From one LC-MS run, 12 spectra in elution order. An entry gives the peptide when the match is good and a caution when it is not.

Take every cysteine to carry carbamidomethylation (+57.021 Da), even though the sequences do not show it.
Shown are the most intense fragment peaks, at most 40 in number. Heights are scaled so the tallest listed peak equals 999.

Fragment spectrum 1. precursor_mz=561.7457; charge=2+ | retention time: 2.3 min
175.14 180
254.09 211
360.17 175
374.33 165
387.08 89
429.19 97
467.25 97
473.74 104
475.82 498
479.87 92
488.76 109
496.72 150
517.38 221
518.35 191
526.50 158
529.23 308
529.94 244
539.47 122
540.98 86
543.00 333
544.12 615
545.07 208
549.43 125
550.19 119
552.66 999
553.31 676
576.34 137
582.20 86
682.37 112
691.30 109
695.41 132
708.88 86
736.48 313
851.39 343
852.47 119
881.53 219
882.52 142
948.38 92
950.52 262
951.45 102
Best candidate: ATVDCSEGQR
Assignment confidence: near certain
Source protein: Uncharacterized protein (Tb10.26.0950, Q389N0) | Order not fixed by the main ion series: S6-E7, G8-Q9
Fragment assignments: 175.14: y1 | 360.17: y3 | 475.82: y8++ | 526.50: y9++ | 529.23: b5-H2O | 552.66: precursor-H2O++ | 576.34: y5 | 736.48: y6 | 851.39: y7 | 852.47: y7 isotope | 948.38: b9 | 950.52: y8 | 951.45: y8 isotope

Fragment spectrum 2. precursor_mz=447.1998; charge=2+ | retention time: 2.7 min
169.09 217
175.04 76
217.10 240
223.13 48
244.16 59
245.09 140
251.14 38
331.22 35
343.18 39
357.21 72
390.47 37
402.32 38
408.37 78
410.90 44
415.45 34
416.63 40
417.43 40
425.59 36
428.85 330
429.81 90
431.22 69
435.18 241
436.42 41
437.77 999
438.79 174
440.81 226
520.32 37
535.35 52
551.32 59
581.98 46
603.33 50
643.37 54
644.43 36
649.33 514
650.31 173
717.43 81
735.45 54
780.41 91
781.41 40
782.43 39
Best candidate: IMEEEDK
Assignment confidence: toss-up
Fragment assignments: 217.10: a2 | 244.16: y2-H2O | 245.09: b2 | 437.77: precursor-H2O++ | 520.32: y4 | 649.33: y5 | 650.31: y5 isotope | 780.41: y6 | 781.41: y6 isotope

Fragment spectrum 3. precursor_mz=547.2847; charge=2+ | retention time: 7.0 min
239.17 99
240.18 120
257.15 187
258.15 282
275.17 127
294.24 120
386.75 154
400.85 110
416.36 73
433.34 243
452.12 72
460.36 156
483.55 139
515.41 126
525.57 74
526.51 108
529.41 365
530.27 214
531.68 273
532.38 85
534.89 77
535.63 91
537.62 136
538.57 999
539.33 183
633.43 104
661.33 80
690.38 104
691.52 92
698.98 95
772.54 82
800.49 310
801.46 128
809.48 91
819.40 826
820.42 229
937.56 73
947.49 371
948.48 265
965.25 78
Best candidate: RFELSGEQK
Assignment confidence: very likely
Source protein: Uncharacterized protein (Tb04.2H8.1250, Q583V6) | Order not fixed by the main ion series: F2-E3, L4-S5
Fragment assignments: 257.15: y2-H2O | 258.15: y2-NH3 | 275.17: y2 | 416.36: b3-NH3 | 433.34: b3 | 538.57: precursor-H2O++ | 633.43: b5 | 661.33: y6 | 690.38: b6 | 819.40: b7 | 820.42: b7 isotope | 937.56: y8 | 947.49: b8 | 948.48: b8 isotope

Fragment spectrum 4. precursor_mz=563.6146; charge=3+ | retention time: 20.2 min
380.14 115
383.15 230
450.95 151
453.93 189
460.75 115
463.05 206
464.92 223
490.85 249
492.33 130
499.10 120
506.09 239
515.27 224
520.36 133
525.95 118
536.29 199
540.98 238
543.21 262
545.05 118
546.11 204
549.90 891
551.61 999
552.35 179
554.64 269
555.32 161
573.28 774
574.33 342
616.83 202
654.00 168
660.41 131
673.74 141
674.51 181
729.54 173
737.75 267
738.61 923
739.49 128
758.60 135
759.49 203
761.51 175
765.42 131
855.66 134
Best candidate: FRAQYVYTSPETAR
Assignment confidence: long shot
Fragment assignments: 463.05: y8++ | 464.92: b7++ | 515.27: b8++ | 549.90: b9-H2O++ | 555.32: y5-H2O | 573.28: y5 | 574.33: y5 isotope | 660.41: y6 | 761.51: y7 | 765.42: b6

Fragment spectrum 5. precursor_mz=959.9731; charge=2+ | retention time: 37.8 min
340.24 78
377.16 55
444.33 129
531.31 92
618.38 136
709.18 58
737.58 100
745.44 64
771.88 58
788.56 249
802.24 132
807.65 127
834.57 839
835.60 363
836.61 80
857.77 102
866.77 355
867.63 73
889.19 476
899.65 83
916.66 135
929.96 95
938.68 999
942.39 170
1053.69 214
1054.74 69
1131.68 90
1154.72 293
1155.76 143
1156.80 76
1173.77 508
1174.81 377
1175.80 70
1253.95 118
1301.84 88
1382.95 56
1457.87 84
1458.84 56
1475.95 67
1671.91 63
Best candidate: not identified

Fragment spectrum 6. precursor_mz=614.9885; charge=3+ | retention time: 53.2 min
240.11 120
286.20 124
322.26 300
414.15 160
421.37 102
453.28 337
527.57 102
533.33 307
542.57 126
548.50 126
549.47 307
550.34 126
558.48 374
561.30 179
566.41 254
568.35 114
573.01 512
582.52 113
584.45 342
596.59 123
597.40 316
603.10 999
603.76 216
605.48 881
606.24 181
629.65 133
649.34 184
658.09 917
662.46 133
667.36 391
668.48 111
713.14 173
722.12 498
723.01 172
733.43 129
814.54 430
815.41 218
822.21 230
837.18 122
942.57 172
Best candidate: EAAEQGIHFPTLQVFR
Assignment confidence: near certain
Source protein: Mitochondrial RNA binding complex 1 subunit (27H14.10, Q585T1) | Order not fixed by the main ion series: E1-A2, A3-E4, H8-T11, F15-R16
Fragment assignments: 322.26: y2 | 421.37: y3 | 548.50: y14+++ | 549.47: y4 | 550.34: y4 isotope | 568.35: b6-H2O | 573.01: y9++ | 582.52: b11-H2O++ | 629.65: y10++ | 658.09: y11++ | 662.46: y5 | 722.12: y12++ | 822.21: y14++

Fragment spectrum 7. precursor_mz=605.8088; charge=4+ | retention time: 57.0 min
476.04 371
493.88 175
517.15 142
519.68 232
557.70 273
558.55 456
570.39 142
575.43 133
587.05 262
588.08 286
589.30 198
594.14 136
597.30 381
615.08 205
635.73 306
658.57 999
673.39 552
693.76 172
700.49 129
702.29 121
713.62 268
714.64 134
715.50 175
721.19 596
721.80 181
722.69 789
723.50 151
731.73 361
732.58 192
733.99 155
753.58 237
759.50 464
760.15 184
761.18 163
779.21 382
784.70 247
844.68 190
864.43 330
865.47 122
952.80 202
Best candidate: SGDGSIAEM(ox)LQSLEVPDKPFKR
Assignment confidence: near certain
Source protein: Uncharacterized protein (Tb07.28B13.550, Q57WG6) | Order not fixed by the main ion series: S1-G2, A7-M9, V15-R22
Fragment assignments: 493.88: y8++ | 517.15: b6 | 558.55: y9++ | 588.08: b7 or b12-H2O++ | 615.08: y10++ | 635.73: y16+++ | 658.57: y11++ | 673.39: y17+++ | 702.29: y18+++ | 721.19: y19+++ | 722.69: y12++ | 759.50: y20+++ | 779.21: y13++ | 864.43: b9 | 865.47: b9 isotope | 952.80: y16++

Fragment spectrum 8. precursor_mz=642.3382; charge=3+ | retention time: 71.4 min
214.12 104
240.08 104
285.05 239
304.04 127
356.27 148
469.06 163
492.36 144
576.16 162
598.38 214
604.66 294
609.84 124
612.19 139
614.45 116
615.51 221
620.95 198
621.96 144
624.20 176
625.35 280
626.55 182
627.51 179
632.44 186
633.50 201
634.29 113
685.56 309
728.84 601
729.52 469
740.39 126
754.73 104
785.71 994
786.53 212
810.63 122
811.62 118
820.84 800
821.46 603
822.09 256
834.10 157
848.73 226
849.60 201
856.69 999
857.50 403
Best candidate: GGVAALSFASLFSLYHER
Assignment confidence: near certain
Source protein: Uncharacterized protein (Tb11.02.5660, Q384P0) | Order not fixed by the main ion series: G1-V3, S10-H16, E17-R18
Fragment assignments: 214.12: b3 | 285.05: b4 | 304.04: y2 | 356.27: b5 | 469.06: b6 | 576.16: y9++ | 604.66: b13++ or y16+++ | 612.19: y10++ | 685.56: y11++ | 728.84: y12++ | 785.71: y13++ | 820.84: y14++ | 856.69: y15++

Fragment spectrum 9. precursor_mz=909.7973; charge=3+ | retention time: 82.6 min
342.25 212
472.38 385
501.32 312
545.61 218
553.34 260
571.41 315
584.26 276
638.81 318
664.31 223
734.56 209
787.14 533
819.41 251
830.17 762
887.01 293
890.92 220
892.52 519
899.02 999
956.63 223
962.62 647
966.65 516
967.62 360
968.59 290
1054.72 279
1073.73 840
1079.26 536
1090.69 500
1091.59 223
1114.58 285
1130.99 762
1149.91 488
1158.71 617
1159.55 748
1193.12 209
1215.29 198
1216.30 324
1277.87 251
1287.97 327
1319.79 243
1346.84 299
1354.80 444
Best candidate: GPSGLGNNVNELIDAWKEFDVSPLR
Assignment confidence: very likely
Source protein: Uncharacterized protein (Tb11.01.1930, Q383R2) | Order not fixed by the main ion series: P2-G4, G6-V9, N10-W16, E18-D20, S22-R25
Fragment assignments: 472.38: y4 | 553.34: y5-H2O | 571.41: y5 | 819.41: b16++ | 890.92: y24+++ | 892.52: b10-H2O | 962.62: y8 | 966.65: y16++ | 1079.26: b20++ | 1090.69: y9 | 1091.59: y9 isotope | 1158.71: y20++ | 1215.29: y21++

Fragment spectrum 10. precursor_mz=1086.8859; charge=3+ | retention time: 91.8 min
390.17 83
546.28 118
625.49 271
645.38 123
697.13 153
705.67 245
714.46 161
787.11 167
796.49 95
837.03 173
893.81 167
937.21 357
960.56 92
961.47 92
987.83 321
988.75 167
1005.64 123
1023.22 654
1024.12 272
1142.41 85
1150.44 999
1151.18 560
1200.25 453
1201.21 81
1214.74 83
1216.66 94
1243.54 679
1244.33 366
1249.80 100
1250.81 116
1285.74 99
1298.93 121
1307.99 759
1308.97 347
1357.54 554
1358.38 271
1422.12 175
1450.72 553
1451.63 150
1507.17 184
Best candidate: ESGLGPMSAEAIAHILSSNNKYTILDLSGNR
Assignment confidence: very likely
Source protein: Uncharacterized protein (Tb03.27C5.410, Q57ZL7) | Order not fixed by the main ion series: E1-S8, A9-E10, A11-A13, H14-I24, L25-D26, L27-R31
Fragment assignments: 546.28: y5 | 1023.22: y18++ | 1150.44: y21++ | 1214.74: b13 | 1243.54: b24++ | 1250.81: y23++ | 1357.54: b26++

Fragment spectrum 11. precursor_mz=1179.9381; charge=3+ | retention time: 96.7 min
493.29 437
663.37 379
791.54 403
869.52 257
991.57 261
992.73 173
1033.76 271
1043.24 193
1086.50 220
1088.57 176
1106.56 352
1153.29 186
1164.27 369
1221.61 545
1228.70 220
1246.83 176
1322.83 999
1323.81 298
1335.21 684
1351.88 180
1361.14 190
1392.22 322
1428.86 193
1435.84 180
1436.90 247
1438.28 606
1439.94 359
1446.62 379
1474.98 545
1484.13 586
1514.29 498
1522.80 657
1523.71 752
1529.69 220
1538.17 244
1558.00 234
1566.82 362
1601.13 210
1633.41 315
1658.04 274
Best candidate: unknown

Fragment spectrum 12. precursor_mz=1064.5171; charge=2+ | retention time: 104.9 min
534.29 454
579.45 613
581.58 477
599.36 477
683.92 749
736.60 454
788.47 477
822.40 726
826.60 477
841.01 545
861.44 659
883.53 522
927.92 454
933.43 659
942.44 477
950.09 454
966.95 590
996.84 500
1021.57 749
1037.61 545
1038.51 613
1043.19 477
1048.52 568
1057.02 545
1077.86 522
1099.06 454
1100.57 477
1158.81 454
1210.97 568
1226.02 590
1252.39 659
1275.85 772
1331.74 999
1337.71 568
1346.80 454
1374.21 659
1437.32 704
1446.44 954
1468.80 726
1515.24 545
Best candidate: no confident match

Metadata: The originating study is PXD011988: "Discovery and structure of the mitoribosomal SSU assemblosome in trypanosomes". organism=Trypanosoma brucei brucei TREU927. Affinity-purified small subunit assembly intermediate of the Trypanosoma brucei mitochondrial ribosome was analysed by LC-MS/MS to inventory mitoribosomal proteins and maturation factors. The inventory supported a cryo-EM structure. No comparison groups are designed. Sample conditions: strain: TREU927; material: affinity-purified mitoribosomal small subunit assembly intermediate. Digest: trypsin. The instrument used was LTQ Orbitrap Elite. Expect fragment mass errors of up to 0.5 m/z.